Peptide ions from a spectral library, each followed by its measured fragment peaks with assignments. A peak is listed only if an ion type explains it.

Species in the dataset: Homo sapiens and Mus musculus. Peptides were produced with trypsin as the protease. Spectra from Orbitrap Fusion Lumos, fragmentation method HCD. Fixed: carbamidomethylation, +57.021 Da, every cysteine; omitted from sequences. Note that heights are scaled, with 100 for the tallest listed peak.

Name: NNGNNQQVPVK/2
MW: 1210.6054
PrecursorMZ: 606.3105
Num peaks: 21
147.113 17 y1
197.129 6 int. VP
212.067 10 b2-NH3
229.093 18 b2
246.181 4 y2
269.088 6 b3-NH3
286.115 7 b3
343.234 100 y3
400.156 3 b4
442.303 15 y4
570.360 8 y5
597.794 5 parent-NH3²⁺
625.233 3 b6-NH3
681.394 4 y6-NH3
698.420 10 y6
753.290 4 b7-NH3
812.460 15 y7
852.355 9 b8-NH3
926.502 14 y8
966.497 5 y9-NH3
983.523 35 y9
Certainty: 99%

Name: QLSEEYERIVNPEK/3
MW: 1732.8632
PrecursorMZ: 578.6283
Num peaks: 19
147.113 24 y1
189.087 9 int. SE-CO
199.071 8 int. SE-H2O
214.155 26 a2
217.082 10 int. SE
227.103 9 int. PE
242.150 9 b2
312.156 9 b3-NH3
373.209 25 y3
487.252 11 y4
572.625 96 parent-H2O³⁺
574.309 27 y9²⁺
638.831 58 y10²⁺
672.335 32 b11-H2O²⁺
694.351 13 y11-H2O²⁺
703.352 35 y11²⁺
746.868 100 y12²⁺
785.380 11 b13-H2O²⁺
803.408 12 y13²⁺
Certainty: 99%